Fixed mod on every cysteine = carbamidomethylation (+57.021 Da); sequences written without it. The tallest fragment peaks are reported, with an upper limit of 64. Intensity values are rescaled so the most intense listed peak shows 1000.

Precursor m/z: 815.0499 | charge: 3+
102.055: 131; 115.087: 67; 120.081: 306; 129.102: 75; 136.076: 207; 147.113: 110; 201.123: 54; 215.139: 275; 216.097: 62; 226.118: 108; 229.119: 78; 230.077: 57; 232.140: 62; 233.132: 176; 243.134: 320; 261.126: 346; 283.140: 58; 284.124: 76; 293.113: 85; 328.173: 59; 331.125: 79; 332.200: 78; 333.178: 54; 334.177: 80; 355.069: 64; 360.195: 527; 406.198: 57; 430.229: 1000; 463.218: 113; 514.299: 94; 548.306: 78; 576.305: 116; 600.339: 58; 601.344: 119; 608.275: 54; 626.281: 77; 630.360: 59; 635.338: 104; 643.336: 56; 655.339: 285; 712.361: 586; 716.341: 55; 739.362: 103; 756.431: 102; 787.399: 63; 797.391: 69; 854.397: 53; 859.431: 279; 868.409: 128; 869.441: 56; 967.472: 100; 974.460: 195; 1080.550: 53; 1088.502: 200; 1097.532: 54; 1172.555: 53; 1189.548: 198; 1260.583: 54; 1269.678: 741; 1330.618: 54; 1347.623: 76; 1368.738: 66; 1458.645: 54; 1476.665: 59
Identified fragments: 102.055 Imm-E; 120.081 Imm-F; 129.102 y1-H2O; 136.076 Imm-Y; 147.113 y1; 201.123 int. EV-CO; 215.139 a2; 216.097 int. TN; 226.118 int. PQ; 229.119 int. EV; 230.077 int. ND; 243.134 b2; 283.140 int. GPQ; 284.124 int. PGE; 293.113 int. EY; 328.173 y6++; 331.125 int. TND; 333.178 y3; 334.177 int. YGL; 406.198 b3; 430.229 y4; 463.218 b4; 548.306 a5; 576.305 b5; 655.339 y6; 712.361 y7; 739.362 b6; 859.431 y8; 868.409 b7; 967.472 b8; 974.460 y9; 1088.502 y10; 1189.548 y11; 1260.583 y12; 1347.623 y13; 1458.645 y14-H2O; 1476.665 y14
ID: LEYGLYEVESATNDFGPQPGEK
Posterior probability: 99%
Also possible: none
Modified residues: none
Molecular formula: C109H159N25O39
Monoisotopic mass: 2442.1227 Da
Precursor error: +2.1 ppm
Bonds covered: 18 of 21
Species: Rhizobium johnstonii
Neutral mass: 2442.128 Da
Stretches of unproven order: L1-E2, P17-Q18, G20-E21

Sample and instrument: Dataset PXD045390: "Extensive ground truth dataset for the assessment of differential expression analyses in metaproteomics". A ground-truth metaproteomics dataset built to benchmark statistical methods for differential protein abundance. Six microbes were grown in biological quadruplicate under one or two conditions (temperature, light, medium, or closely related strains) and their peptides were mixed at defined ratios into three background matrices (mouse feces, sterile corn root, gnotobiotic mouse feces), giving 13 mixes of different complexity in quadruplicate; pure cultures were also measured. Enzymatic digestion was performed using trypsin. Peptides were fragmented with HCD and the spectra were recorded on Orbitrap Exploris 480.